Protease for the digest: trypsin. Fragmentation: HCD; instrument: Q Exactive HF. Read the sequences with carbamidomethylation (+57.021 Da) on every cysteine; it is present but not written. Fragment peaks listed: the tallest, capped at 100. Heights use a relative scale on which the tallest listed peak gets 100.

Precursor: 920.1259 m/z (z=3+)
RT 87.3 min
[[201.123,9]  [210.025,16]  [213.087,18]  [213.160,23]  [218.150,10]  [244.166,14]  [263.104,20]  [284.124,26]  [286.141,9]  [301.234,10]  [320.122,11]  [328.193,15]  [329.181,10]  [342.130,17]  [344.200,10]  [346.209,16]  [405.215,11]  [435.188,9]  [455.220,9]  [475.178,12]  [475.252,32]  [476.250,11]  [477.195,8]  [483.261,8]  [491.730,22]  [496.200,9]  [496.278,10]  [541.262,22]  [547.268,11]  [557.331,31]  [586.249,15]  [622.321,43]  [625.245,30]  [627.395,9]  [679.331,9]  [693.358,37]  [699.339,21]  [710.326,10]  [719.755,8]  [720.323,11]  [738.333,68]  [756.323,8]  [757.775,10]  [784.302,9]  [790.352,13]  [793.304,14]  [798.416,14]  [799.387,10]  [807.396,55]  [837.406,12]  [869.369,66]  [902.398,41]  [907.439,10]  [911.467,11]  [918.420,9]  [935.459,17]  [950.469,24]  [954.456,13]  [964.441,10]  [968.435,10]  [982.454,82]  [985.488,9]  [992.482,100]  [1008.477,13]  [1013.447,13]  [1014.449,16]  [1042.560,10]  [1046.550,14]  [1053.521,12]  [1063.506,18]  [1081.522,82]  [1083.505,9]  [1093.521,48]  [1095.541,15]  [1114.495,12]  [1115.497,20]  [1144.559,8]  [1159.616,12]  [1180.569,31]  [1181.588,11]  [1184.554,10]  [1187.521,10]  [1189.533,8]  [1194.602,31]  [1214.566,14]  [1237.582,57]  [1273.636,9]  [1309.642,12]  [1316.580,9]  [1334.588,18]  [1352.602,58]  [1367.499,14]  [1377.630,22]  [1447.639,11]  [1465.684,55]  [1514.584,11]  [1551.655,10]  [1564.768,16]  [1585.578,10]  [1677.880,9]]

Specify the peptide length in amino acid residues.
The peptide is 26 residues long.

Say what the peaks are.
218.15 y2 +AK | 346.21 y3 +Q | 475.25 y4 +E | 622.32 y5 +F | 693.36 y6 +A | 807.40 y7 +N | 935.46 y8 +Q | 992.48 y9 +G | 1093.52 y10 +T | 547.27 y10^2 | 1180.57 y11 +S | 1237.58 y12 +G | 1352.60 y13 +D | 1465.68 y14 +L | 1564.77 y15 +V | 213.16 b2 +VL | 496.28 b5 +PDA | 837.41 b8 +PDE | 950.47 b9 +I | 1081.52 b10 +M | 1194.60 b11 +L | 201.12 y2-17 | 329.18 y3-17 | 918.42 y8-17 | 1334.59 y13-18 | 1063.51 b10-18 | 213.09 int. PD | 284.12 int. PDA | 286.14 int. LDG | 342.13 int. PDE | 344.20 int. MLV | 625.25 int. PDAPDE | 699.34 int. PDEIML

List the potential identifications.
VLPDAPDEIMLVLDGSTGQNAFEQAK - 0.99

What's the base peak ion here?
It is y9 at m/z 992.482: the last 9 residues (GQNAFEQAK), charge 1+.

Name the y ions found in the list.
y2, y3, y4, y5, y6, y7, y8, y9, y10, y11, y12, y13, y14 and y15.

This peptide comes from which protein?
Signal recognition particle receptor FtsY (ftsY, D8DXW7), residues 229 to 254.

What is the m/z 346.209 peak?
m/z 346.209: y3, the last 3 residues (QAK), charge 1+.